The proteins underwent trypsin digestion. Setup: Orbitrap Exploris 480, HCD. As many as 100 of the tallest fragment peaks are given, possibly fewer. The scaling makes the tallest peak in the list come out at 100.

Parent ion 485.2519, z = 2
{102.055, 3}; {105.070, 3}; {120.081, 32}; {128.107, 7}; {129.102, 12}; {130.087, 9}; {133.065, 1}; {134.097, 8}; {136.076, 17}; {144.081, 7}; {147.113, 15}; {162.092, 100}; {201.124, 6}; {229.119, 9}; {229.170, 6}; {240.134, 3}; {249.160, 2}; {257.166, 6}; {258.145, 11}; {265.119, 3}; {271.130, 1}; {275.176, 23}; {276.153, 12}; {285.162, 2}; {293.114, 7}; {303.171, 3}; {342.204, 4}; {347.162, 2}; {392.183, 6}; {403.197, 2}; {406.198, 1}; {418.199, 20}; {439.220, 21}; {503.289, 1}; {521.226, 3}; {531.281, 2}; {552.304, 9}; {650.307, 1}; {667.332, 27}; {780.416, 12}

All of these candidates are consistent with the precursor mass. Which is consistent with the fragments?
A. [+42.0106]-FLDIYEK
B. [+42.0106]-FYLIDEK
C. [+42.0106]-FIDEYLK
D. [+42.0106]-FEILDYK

A, [+42.0106]-FLDIYEK. A count of matched b and y ions gives 9 for A, 3 for B, 6 for C and 2 for D.

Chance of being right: 90%
Matched peaks: 162.09 (a1) | 120.08 (immonium F) | 667.33 (y5) | 275.18 (a2) | 439.22 (y3) | 418.20 (b3) | 136.08 (immonium Y) | 147.11 (y1) | 276.15 (y2) | 780.42 (y6) | 129.10 (y1-H2O) | 258.15 (y2-H2O) | 229.12 (int. LD) | 552.30 (y4) | 130.09 (y1-NH3) | 293.11 (int. YE) | 201.12 (int. LD-CO) | 392.18 (int. DIY) | 342.20 (int. LDI) | 265.12 (int. YE-CO) | 303.17 (b2) | 521.23 (int. DIYE) | 102.06 (immonium E) | 285.16 (b2-H2O) | 531.28 (b4) | 650.31 (y5-NH3) | 503.29 (a4) | 406.20 (int. IYE)